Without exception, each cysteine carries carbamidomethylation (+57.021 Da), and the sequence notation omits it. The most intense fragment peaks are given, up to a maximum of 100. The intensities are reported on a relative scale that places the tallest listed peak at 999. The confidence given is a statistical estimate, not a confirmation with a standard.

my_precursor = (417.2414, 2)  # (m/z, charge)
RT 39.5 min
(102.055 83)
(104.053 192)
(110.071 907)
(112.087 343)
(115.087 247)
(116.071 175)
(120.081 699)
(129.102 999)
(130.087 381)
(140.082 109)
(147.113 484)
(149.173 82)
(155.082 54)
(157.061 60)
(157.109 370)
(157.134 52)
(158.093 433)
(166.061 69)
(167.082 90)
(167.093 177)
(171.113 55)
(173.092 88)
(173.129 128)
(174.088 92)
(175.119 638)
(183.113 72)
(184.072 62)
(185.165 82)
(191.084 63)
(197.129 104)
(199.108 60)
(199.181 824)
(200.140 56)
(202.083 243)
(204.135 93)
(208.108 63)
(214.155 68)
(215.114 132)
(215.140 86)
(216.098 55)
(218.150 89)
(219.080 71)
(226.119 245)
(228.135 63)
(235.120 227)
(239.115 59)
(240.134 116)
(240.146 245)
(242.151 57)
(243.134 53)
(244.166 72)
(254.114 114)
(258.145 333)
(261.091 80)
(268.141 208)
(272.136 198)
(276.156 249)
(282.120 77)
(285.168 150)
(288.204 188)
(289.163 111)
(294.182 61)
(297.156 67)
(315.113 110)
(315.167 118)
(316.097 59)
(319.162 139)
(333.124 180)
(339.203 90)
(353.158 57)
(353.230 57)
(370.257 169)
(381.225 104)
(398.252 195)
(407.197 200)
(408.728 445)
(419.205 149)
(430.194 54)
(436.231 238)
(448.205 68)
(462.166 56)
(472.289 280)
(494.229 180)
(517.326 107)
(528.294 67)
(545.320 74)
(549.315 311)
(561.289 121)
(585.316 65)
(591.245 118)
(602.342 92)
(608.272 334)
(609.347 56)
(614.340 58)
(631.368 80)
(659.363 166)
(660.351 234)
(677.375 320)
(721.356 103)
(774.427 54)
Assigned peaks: y1 = 175.12 | y3 = 289.16 | y4 = 436.23 | y5 = 549.32 | y6 = 677.38 | b2 = 285.17 | b3 = 398.25 | b4 = 545.32 | b5 = 602.34 | b6 = 659.36 | y1-H2O = 157.11 | y1-NH3 = 158.09 | y2-NH3 = 215.11 | y3-NH3 = 272.14 | y4-NH3 = 419.21 | y6-NH3 = 660.35 | b2-NH3 = 268.14 | b3-NH3 = 381.23 | b4-NH3 = 528.29 | b5-NH3 = 585.32 | a3 = 370.26 | a4 = 517.33 | a6 = 631.37 | precursor-NH3(2+) = 408.73 | immonium R-NH3 = 112.09 | immonium F = 120.08
Ranked matches:
- RQIFGGR, probability 99%
Monoisotopic mass: 832.4668 Da | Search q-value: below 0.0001 | Source protein: Cell division protein FtsA (ftsA, D5RBA7) | Measured neutral mass: 832.468 Da

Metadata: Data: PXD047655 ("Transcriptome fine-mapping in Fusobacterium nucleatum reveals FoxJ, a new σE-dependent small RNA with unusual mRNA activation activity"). Species sampled: Fusobacterium nucleatum subsp. nucleatum ATCC 23726. Recorded for this sample: strain: ATCC 23726; material: cells; genome: NZ_CP028109.1. The proteins underwent trypsin digestion. Spectra were recorded on Orbitrap Fusion using HCD fragmentation.